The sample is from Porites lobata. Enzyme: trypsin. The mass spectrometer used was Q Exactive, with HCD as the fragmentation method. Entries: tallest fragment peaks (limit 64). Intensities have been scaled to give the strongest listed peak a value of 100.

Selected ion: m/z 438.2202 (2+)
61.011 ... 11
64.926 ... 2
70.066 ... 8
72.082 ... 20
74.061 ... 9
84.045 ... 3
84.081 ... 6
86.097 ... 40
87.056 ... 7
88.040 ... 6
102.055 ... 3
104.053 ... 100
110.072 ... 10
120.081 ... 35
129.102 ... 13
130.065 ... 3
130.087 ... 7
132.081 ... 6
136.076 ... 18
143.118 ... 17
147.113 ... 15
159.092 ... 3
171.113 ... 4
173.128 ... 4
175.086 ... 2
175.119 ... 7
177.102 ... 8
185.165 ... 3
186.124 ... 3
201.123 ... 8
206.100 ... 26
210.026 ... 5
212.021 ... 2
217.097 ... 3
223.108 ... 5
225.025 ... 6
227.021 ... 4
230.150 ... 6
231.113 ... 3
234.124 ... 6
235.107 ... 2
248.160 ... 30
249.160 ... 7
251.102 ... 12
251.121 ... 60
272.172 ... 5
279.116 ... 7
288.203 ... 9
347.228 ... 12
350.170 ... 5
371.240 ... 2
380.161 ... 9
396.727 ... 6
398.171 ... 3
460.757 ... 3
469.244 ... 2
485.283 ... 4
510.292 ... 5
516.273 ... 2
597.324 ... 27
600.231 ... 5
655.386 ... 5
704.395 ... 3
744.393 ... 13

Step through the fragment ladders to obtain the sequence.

At charge 2+, a precursor m/z of 438.2202 gives a neutral mass of 874.426 Da.

y-ion series, C-terminus onward, starting at 19.018 (water plus a proton):
y1 147.113: +128.095 = K
y2 248.160: +101.047 = T
y3 347.228: +99.068 = V
y4 510.292: +163.064 = Y
y5 597.324: +87.032 = S
y6 744.393: +147.069 = F
From the final y ion to the whole peptide (MH+): 131.04 = M

Record: peptide MFSYVTK, matched; mass 874.426 Da, calculated.

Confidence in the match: 0.99
Identified fragments: 147.113 -> y1; 248.160 -> y2; 347.228 -> y3; 510.292 -> y4; 597.324 -> y5; 744.393 -> y6; 279.116 -> b2; 129.102 -> y1-18; 130.087 -> y1-17; 230.150 -> y2-18; 251.121 -> a2; 173.128 -> int VT-28; 201.123 -> int VT; 217.097 -> int FS-18; 223.108 -> int SY-28; 235.107 -> int FS; 251.102 -> int SY; 350.170 -> int SYV; 380.161 -> int FSY-18; 398.171 -> int FSY; 72.082 -> V immonium; 74.061 -> T immonium; 84.081 -> K-17 immonium; 104.053 -> M immonium; 120.081 -> F immonium; 136.076 -> Y immonium